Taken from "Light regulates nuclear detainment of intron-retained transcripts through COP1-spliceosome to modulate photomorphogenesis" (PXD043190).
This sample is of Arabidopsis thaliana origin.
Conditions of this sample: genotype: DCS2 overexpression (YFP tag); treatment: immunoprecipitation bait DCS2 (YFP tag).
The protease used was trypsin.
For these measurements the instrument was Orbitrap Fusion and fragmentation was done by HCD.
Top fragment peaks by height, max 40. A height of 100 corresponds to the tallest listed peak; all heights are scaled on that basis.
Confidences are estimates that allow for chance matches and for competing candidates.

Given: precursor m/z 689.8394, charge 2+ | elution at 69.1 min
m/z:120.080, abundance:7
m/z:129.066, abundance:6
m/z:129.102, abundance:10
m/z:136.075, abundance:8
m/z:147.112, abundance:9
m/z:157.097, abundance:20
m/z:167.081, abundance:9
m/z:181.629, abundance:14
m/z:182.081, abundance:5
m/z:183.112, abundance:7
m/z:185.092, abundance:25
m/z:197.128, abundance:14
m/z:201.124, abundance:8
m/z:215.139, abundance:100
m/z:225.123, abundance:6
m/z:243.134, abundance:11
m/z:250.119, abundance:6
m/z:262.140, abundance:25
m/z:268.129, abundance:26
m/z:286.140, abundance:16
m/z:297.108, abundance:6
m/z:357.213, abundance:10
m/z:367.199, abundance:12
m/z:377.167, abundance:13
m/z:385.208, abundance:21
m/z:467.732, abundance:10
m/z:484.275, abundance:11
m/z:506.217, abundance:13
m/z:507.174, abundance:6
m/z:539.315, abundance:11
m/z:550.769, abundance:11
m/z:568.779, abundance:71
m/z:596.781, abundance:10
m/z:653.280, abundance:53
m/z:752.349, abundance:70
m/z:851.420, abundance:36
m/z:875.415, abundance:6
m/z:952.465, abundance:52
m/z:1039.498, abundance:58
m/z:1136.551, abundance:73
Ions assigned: 147.11 y_1 | 262.14 y_2 | 377.17 y_3 | 653.28 y_5 | 752.35 y_6 | 851.42 y_7 | 952.47 y_8 | 1039.50 y_9 | 1136.55 y_10 | 568.78 y_10²⁺ | 243.13 b_2 | 129.10 y_1-H2O | 467.73 y_8-H2O²⁺ | 225.12 b_2-H2O | 215.14 a_2 | 157.10 int(PS-CO) | 167.08 int(PS-H2O) | 183.11 int(TV-H2O) | 185.09 int(PS) | 201.12 int(TV) | 268.13 int(PST-H2O) | 286.14 int(PST) | 385.21 int(PSTV) | 484.28 int(PSTVV) | 507.17 int(FEDD) | 120.08 imm(F)
Assignment: EIPSTVVFEDDK, 0.99
Elemental formula: C61H95N13O23; Share of listed intensity explained: 85%; Cleavages seen: 9 of 11; Order taken from the database: E1-I2, F8-E9